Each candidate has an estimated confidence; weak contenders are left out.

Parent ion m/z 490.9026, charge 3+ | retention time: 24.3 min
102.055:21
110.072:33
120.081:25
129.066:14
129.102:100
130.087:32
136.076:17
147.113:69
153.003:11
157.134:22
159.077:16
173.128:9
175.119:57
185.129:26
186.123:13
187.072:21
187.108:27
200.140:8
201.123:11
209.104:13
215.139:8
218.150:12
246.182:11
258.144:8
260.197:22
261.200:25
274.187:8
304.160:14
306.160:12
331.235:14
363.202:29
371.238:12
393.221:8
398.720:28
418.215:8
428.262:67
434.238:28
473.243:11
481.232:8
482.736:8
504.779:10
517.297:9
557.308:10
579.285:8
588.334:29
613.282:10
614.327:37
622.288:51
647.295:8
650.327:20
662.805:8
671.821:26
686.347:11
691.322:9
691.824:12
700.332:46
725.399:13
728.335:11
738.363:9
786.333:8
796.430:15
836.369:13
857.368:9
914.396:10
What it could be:
  AGVGRDDGEGEGPVR [0.99]
Mods: none
Error: +0.1 ppm
Order not fixed by the main ion series: G4-G8
Assignments: 428.262 = y4, 175.119 = y1, 622.288 = y12++, 700.332 = y14++, 614.327 = y6, 671.821 = y13++, 102.055 = immonium E, 129.066 = b2, 186.123 = y3++, 371.238 = y3, 691.824 = y14-NH3++, 728.335 = b8, 613.282 = y12-H2O++, 557.308 = y5, 914.396 = b10, 857.368 = b9, 691.322 = y14-H2O++, 274.187 = y2, 200.140 = a3
Another precursor seems to contribute: IAAHAADLAK (2+, m/z 490.78): 147.113 = y1, 185.129 = b2, 218.150 = y2, 331.235 = y3, 517.297 = y5, 588.334 = y6, 650.327 = b7, 725.399 = y7, 796.430 = y8

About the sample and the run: Sample source (organism): Ectocarpus siliculosus. Digestion: trypsin. Fragment spectra were generated by HCD and measured on Q Exactive HF-X.